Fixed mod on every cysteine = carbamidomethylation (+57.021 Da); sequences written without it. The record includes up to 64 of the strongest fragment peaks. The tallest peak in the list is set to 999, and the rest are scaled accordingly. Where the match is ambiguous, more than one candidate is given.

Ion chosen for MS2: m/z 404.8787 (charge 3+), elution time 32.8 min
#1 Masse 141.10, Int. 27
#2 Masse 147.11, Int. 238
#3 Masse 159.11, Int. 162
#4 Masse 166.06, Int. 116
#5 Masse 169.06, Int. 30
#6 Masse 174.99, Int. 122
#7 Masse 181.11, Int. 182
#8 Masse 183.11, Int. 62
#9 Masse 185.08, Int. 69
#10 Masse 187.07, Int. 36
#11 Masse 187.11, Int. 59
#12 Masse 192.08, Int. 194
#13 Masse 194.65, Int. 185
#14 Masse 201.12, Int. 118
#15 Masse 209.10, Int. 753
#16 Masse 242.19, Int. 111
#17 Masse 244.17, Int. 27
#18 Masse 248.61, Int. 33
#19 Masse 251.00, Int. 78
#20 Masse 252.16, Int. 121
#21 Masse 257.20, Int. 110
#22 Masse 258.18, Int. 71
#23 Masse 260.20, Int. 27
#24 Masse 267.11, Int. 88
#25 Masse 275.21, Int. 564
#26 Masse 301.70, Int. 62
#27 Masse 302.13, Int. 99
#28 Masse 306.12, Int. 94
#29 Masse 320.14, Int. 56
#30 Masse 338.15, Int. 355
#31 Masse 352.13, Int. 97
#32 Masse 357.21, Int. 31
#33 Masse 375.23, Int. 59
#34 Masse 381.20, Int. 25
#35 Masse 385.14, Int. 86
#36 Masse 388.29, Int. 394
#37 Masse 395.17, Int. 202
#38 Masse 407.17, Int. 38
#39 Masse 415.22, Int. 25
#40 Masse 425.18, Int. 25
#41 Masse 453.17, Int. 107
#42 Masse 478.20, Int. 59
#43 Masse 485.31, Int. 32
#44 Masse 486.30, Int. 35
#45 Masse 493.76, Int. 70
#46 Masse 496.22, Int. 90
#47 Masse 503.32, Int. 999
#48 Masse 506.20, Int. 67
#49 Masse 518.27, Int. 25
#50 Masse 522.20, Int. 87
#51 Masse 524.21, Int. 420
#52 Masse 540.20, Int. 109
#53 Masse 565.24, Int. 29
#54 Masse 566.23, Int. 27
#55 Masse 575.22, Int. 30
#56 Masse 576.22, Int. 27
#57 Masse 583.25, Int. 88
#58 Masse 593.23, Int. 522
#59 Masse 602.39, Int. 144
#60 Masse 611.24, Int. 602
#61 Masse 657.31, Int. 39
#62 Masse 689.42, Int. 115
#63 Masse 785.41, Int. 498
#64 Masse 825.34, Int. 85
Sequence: AHEGESVDIKK
Conf.: 99%
Lower-ranked matches: -
Modifications: none | Chemical formula: C51H85N15O19 | Monoisotopic mass: 1211.6146 Da | Mass error: -0.3 ppm | Share of listed intensity explained: 78% | Protein match: Uncharacterized protein (Bd2227, Q6MKZ9) | Location: 63-73 | Species: Bdellovibrio bacteriovorus | Neutral mass: 1211.614 Da | Order not shown by the fragments: none
Labelled peaks: [(147.11, "y1"), (275.21, "y2"), (388.29, "y3"), (194.65, "y3++"), (503.32, "y4"), (252.16, "y4++"), (602.39, "y5"), (301.70, "y5++"), (689.42, "y6"), (381.20, "y10+++"), (209.10, "b2"), (338.15, "b3"), (395.17, "b4"), (524.21, "b5"), (611.24, "b6"), (306.12, "b6++"), (825.34, "b8"), (257.20, "y2-H2O"), (258.18, "y2-NH3"), (485.31, "y4-H2O"), (493.76, "y9-H2O++"), (320.14, "b3-H2O"), (506.20, "b5-H2O"), (593.23, "b6-H2O"), (181.11, "a2"), (496.22, "a5"), (583.25, "a6"), (159.11, "int(SV-CO)"), (169.06, "int(EG-H2O)"), (187.07, "int(EG)"), (187.11, "int(SV)"), (242.19, "int(IK)"), (267.11, "int(HE)"), (302.13, "int(SVD)"), (357.21, "int(DIK)"), (415.22, "int(SVDI)"), (453.17, "int(HEGE)")]

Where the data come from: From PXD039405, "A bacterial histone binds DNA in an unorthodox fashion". Recorded for this sample: organism: Bdellovibrio bacteriovorus; material: cells; extract: whole cell extract; method: Q Exactive, HCD, 120 min gradient. The protease used was trypsin. For these spectra the fragmentation method was HCD.